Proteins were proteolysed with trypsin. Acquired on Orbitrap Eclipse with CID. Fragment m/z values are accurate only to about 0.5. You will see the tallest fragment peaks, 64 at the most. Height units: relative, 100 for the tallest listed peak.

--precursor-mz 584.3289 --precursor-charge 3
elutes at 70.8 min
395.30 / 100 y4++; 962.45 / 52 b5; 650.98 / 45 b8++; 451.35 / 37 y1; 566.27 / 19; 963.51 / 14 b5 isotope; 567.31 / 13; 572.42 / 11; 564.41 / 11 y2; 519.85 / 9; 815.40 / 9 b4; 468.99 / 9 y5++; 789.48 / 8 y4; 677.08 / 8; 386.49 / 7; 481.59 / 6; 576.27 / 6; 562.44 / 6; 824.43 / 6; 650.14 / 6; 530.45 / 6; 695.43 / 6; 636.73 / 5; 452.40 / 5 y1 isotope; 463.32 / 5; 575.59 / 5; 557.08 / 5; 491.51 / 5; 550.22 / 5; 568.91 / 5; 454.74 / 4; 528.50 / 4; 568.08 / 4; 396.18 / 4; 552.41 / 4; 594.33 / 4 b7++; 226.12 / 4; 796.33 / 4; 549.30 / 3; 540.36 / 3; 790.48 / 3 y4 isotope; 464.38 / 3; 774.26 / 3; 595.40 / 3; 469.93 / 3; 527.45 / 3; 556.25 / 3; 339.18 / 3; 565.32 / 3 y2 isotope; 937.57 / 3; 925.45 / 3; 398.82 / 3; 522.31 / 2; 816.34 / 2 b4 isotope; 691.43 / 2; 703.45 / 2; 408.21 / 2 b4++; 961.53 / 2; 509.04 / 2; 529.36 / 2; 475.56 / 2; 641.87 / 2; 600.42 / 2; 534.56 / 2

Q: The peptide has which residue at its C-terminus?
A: That is lysine (K).

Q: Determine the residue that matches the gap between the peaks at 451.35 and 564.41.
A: The match is leucine or isoleucine (L/I): gap 113.06, residue mass 113.08.

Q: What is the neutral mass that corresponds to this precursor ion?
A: The neutral mass is 1749.965 Da, from (m/z − 1.00728) × 3.

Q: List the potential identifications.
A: (+304.21)-YSEMFPQIK(+304.21), probability 98%

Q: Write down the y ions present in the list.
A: y1, y2, y4 and y5.

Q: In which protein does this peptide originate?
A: Sodium- and chloride-dependent transporter XTRP3 (SLC6A20, Q9NP91), residues 348 to 356.

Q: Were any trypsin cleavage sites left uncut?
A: Zero missed sites.